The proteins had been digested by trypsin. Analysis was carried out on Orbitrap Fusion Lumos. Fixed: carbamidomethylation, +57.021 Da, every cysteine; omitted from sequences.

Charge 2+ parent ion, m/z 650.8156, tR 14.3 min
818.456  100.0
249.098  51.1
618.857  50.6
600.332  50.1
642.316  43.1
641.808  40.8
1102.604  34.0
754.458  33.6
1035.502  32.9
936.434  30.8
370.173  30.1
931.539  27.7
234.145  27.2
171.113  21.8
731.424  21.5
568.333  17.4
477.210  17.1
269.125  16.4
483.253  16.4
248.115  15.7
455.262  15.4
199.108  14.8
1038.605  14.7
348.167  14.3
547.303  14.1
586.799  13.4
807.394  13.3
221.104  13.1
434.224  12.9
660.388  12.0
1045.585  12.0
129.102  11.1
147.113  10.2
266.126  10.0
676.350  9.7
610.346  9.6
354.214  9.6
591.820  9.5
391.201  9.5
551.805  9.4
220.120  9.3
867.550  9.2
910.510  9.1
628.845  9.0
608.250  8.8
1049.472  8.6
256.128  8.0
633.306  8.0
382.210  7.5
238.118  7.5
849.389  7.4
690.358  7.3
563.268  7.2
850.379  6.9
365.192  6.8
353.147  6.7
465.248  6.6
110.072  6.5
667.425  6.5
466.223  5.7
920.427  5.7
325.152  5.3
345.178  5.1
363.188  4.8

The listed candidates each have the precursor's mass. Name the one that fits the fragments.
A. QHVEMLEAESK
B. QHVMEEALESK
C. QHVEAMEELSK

The peptide is QHVEMLEAESK (A). Ion matches (b and y): 11 for A, 9 for B and 7 for C.

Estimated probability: 0.99
Annotation:
110.072: Imm-H
129.102: y1-H2O
147.113: y1
234.145: y2
248.115: b2-H2O
249.098: b2-NH3
266.126: b2
345.178: y3-H2O
348.167: b3-NH3
363.188: y3
365.192: b3
434.224: y4
477.210: b4-NH3
563.268: y5
608.250: b5-NH3
641.808: p-H2O++
676.350: y6
807.394: y7
849.389: b7-H2O
850.379: b7-NH3
920.427: b8-H2O
936.434: y8
1035.502: y9
1049.472: b9-H2O
Further peaks fit a co-eluting peptide: TPGNISAIRPM[Oxidation]K, charge 2, m/z 650.86; its peaks: b2 199.108, b3 256.128, b4 370.173, y3 391.201, b5 483.253, y4 547.303, y5 660.388, y6 731.424, y7 818.456, b9 910.510, y8 931.539, y9 1045.585, y10 1102.604